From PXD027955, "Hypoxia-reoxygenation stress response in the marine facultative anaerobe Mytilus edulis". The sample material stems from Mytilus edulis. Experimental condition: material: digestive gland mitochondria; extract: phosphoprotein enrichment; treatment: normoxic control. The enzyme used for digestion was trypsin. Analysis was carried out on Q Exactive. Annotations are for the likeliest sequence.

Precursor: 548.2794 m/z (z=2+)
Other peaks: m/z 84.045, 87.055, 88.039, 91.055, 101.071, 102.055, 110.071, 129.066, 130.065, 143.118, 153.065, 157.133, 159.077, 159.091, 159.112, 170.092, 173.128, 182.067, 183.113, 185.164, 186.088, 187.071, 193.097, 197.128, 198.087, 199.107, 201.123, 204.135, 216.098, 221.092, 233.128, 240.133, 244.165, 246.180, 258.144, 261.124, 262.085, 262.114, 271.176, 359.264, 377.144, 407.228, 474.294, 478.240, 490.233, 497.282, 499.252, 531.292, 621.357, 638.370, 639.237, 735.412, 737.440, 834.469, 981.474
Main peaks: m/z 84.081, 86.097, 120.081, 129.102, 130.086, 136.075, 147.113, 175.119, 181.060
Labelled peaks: 147.11 y1, 246.18 y2, 359.26 y3, 474.29 y4, 621.36 y5, 834.47 y7, 262.09 b2, 129.10 y1-H2O, 130.09 y1-NH3, 198.09 b2-CH4SO, 87.06 a1, 377.14 NFD internal, 84.08 imm. K-NH3, 86.10 imm. L/I, 88.04 imm. D, 120.08 imm. F
Rank 1: NM(+15.99)VNFDLVK
Reliability: 0.99
Elemental formula: C48H78N12O15S; Error: +1.1 ppm; Explained intensity: 46%; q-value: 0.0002; Source protein: PLS3 (MEDL_23495, A0A8S3RSA0); Position in protein: 364-372; Protein's organism: Mytilus edulis; Measured neutral mass: 1094.544 Da; Order not shown by the fragments: N1-M2, V3-N4